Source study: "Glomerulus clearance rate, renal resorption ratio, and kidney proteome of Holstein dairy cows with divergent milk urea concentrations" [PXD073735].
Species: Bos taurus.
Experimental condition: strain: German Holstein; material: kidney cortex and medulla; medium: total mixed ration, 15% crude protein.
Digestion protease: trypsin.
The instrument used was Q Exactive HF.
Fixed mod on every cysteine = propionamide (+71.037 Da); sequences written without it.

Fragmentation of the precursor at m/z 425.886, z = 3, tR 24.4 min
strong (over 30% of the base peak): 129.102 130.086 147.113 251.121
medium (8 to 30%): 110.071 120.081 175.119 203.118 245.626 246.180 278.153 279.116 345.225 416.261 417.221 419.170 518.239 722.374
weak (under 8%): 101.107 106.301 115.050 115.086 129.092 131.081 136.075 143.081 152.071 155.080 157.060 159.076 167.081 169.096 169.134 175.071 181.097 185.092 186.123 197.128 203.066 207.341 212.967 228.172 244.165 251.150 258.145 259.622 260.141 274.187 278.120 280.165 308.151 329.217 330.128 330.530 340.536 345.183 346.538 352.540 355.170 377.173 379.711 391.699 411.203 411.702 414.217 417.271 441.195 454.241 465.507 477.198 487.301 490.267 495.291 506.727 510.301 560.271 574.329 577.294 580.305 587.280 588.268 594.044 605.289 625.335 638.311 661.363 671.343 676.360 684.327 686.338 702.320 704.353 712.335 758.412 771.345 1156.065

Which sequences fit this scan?
RM(+15.99)DVPSSAAAVR [very strong]

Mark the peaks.
* 175.12 = y1
* 274.19 = y2
* 345.23 = y3
* 416.26 = y4
* 487.30 = y5
* 574.33 = y6
* 661.36 = y7
* 758.41 = y8
* 379.71 = y8++
* 560.27 = y11++
* 419.17 = b3
* 518.24 = b4
* 259.62 = b4++
* 308.15 = b5++
* 702.32 = b6
* 355.17 = b3-CH4SO
* 454.24 = b4-CH4SO
* 771.35 = b7-H2O

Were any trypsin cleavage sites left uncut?
1; cleavage was missed after R1.

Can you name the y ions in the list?
y1, y2, y3, y4, y5, y6, y7, y8 and y11.